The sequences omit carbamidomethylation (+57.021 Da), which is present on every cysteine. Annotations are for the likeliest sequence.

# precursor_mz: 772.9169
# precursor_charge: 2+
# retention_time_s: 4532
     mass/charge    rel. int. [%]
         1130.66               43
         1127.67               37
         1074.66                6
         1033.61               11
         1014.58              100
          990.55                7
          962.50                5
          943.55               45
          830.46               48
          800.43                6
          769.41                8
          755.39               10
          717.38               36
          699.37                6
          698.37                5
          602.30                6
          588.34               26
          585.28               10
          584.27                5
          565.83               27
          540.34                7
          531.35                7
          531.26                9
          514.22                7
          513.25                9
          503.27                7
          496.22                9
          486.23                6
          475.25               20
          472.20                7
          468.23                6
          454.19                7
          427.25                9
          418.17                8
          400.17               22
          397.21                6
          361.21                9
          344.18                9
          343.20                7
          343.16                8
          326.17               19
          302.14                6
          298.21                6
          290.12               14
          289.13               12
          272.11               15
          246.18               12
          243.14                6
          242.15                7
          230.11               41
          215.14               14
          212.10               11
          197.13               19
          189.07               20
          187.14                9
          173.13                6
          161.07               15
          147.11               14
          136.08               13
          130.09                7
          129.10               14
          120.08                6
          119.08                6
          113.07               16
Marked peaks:
m/z 147.11: y1
m/z 246.18: y2
m/z 361.21: y3
m/z 475.25: y4
m/z 588.34: y5
m/z 717.38: y6
m/z 830.46: y7
m/z 943.55: y8
m/z 1014.58: y9
m/z 1127.67: y10
m/z 189.07: b2
m/z 290.12: b3
m/z 418.17: b4
m/z 531.26: b5
m/z 602.30: b6
m/z 129.10: y1-H2O
m/z 130.09: y1-NH3
m/z 343.20: y3-H2O
m/z 344.18: y3-NH3
m/z 699.37: y6-H2O
m/z 272.11: b3-H2O
m/z 400.17: b4-H2O
m/z 513.25: b5-H2O
m/z 161.07: a2
m/z 503.27: a5
m/z 212.10: internal TQ-H2O
m/z 215.14: internal LE-CO
m/z 230.11: internal TQ
m/z 242.15: internal QI
m/z 243.14: internal LE
m/z 298.21: internal IAL
m/z 343.16: internal LND
m/z 427.25: internal ALLE
m/z 472.20: internal ELND
Peptide call: GMTQIALLELNDVK
Assignment confidence: high, 99%
Mass error: -5.6 ppm
Explained intensity: 67%
Bonds covered: 12 of 13
Organism: Segatella baroniae
Neutral mass: 1543.819 Da
Stretches of unproven order: G1-M2

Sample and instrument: The sample originates from Segatella baroniae B14. Conditions of this sample: strain: B14; material: cells; medium: M2-B. Proteins were cut into peptides with trypsin. Instrument and fragmentation method: Q Exactive HF, HCD.